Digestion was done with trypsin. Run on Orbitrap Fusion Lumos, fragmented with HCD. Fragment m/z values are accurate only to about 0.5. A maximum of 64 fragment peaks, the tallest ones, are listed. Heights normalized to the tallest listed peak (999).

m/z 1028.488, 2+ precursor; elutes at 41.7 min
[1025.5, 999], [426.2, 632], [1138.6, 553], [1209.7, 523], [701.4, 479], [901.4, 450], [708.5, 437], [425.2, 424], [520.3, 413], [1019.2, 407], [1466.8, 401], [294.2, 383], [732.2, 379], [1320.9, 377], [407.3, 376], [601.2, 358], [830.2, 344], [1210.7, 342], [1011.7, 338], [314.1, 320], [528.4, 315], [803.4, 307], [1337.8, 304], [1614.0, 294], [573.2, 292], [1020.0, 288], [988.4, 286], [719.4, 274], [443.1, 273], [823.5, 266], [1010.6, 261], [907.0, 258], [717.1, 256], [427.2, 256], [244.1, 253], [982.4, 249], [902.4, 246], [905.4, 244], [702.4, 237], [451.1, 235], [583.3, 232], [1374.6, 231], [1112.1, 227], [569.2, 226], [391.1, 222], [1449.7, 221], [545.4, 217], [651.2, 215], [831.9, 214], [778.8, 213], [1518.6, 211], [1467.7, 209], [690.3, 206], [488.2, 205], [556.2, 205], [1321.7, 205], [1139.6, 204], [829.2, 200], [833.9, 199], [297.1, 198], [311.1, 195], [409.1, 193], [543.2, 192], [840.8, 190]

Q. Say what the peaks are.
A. 294.2 (y2), 297.1 (b3-NH3), 314.1 (b3), 407.3 (y3), 425.2 (b4-H2O), 426.2 (b4-NH3), 427.2 (b4-NH3 13C), 443.1 (b4), 520.3 (y4), 573.2 (b5-NH3), 701.4 (b6-H2O), 702.4 (b6-H2O 13C), 708.5 (y6), 719.4 (b6), 823.5 (y7), 901.4 (b8-NH3), 902.4 (b8-NH3 13C), 1019.2 (precursor-H2O++), 1025.5 (y9), 1138.6 (y10), 1139.6 (y10 13C), 1209.7 (y11), 1210.7 (y11 13C), 1337.8 (y12), 1449.7 (y13-NH3), 1466.8 (y13), 1467.7 (y13 13C), 1518.6 (b14-H2O)

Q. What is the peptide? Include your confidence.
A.
1. QANEFEQALSDDGMIIFK: near certain, 99%

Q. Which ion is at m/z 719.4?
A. The peak at m/z 719.4 comes from b6, that is, the first 6 residues (QANEFE), charge 1+.

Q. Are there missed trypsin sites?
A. The peptide contains none.